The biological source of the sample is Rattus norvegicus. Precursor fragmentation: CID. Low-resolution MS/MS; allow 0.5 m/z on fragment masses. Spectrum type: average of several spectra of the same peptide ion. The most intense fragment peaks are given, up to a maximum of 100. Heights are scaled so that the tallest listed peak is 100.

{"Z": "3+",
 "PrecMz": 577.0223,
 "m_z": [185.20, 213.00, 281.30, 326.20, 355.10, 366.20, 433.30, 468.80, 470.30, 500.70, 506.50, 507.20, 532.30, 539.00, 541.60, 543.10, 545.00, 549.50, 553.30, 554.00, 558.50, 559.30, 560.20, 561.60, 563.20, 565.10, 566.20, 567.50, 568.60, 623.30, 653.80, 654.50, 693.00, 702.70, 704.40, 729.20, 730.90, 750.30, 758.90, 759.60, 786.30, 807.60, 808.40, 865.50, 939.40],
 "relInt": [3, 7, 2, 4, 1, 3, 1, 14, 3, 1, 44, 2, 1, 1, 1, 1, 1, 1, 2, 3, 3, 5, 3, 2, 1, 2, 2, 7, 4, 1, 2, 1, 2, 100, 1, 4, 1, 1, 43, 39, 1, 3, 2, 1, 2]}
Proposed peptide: LVLPSLQLPVFHIPR
Conf.: 0.99
Chemical formula: C84H137N21O18 | Theoretical neutral mass: 1728.0450 Da | Matched intensity: 66% | Organism: Rattus norvegicus | Stretches of unproven order: L1-V2, P4-L6, Q7-R15
Fragment matches: a2 at 185.20; b2 at 213.00; b3 at 326.20; y12^3 at 468.80; y13^3 at 506.50; y9^2 at 554.00; y12^2 at 702.70; y13^2 at 758.90